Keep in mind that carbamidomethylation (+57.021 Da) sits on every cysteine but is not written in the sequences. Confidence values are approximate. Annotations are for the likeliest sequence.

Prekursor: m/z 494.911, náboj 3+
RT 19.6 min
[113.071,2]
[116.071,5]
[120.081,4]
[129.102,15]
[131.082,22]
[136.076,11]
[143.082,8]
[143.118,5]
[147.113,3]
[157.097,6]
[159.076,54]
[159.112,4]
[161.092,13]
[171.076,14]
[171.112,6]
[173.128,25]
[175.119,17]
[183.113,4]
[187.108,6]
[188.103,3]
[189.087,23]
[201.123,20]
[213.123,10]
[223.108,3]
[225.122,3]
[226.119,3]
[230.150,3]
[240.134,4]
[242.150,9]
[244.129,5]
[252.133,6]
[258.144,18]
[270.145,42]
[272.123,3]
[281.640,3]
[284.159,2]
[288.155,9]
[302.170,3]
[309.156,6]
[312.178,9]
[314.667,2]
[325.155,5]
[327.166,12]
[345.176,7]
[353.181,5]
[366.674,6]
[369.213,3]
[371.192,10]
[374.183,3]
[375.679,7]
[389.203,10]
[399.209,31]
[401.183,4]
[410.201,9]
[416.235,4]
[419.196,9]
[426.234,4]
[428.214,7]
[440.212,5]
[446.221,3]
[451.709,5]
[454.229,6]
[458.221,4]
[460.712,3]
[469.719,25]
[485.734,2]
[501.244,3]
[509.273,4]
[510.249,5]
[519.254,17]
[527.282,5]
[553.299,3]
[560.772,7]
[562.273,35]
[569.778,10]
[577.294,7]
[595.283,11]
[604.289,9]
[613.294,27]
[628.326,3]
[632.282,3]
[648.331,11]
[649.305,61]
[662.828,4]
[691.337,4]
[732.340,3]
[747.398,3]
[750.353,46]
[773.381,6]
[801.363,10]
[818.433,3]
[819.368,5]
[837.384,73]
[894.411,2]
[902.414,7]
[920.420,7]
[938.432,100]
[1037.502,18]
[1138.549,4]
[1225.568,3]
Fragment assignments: y1 = 175.119; y2 = 312.178; y3 = 399.209; y4 = 562.273; y4^2+ = 281.640; y5 = 649.305; y5^2+ = 325.155; y6 = 750.353; y6^2+ = 375.679; y7 = 837.384; y7^2+ = 419.196; y8 = 938.432; y8^2+ = 469.719; y9 = 1037.502; y9^2+ = 519.254; y10 = 1138.549; y10^2+ = 569.778; y11^2+ = 613.294; y12^2+ = 662.828; y13^2+ = 691.337; b2 = 159.076; b3 = 258.144; b4 = 345.176; b5 = 446.221; y5-NH3 = 632.282; y6-H2O = 732.340; y6-H2O^2+ = 366.674; y7-H2O = 819.368; y8-H2O = 920.420; y8-H2O^2+ = 460.712; y9-H2O^2+ = 510.249; y10-H2O^2+ = 560.772; y11-H2O^2+ = 604.289; b3-H2O = 240.134; b4-H2O = 327.166; b5-H2O = 428.214; b6-H2O = 527.282; b7-H2O = 628.326; a2 = 131.082; a3 = 230.150; GV-CO internal = 129.102; GV internal = 157.097; VS-CO internal = 159.112; ST-CO internal = 161.092; ST-H2O internal = 171.076; TV-CO internal = 173.128; TV-H2O internal = 183.113; VS internal = 187.108; ST internal = 189.087; TV internal = 201.123; GVS-H2O internal = 226.119; GVS internal = 244.129; VST-H2O internal = 270.145; TVT-H2O internal = 284.159; VST internal = 288.155; TVT internal = 302.170; STVT internal = 389.203; imm Y = 136.076
Match: TGVSTVTSTSYSHR (confidence 99%)
Bonds covered: 13 of 13; Neutral mass: 1481.711 Da; Order not fixed by the main ion series: none

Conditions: Sample details: run type: standard. Method used for fragmentation: HCD. Origin: chemical peptide synthesis.